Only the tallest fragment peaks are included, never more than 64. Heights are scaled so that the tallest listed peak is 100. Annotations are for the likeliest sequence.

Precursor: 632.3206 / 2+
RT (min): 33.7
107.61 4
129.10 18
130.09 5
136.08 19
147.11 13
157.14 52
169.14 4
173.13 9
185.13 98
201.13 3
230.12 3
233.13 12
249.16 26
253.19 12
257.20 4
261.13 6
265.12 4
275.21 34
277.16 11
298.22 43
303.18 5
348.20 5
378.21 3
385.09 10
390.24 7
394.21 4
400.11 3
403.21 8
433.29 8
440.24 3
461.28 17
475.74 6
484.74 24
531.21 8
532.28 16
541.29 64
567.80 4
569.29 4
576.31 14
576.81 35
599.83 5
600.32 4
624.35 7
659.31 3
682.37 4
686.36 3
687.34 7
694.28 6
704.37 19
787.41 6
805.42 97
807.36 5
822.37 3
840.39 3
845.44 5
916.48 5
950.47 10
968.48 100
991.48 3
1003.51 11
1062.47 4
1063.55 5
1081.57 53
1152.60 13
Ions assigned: y3 +HQR at 440.24, y4 +E at 569.29, y5 +I at 682.37, y6 +Y at 845.44, y7 +A at 916.48, y8 +S at 1003.51, b2 +M[Oxidation]L at 261.13, a2 at 233.13, p-CH4SO++ at 600.32, immonium Y at 136.08
Candidate: M[Oxidation]LSAYIEHQR
Certainty: very likely
Other contenders: none
Bonds covered: 6 of 9 | Source protein: DNA topoisomerase 4 subunit A (parC, A0AAW9JUK9) | Position in protein: 348-357 | Species: Carnobacterium maltaromaticum | Neutral mass: 1262.627 Da | Residues the ladder does not order: M1-L2, H8-R10

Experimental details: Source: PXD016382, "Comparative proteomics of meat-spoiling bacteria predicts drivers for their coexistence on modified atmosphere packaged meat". Experimental condition: material: bacterial cells; medium: meat simulation medium; time: exponential growth phase. Cleaved with trypsin. Acquisition details: instrument Q Exactive HF-X, fragmentation HCD.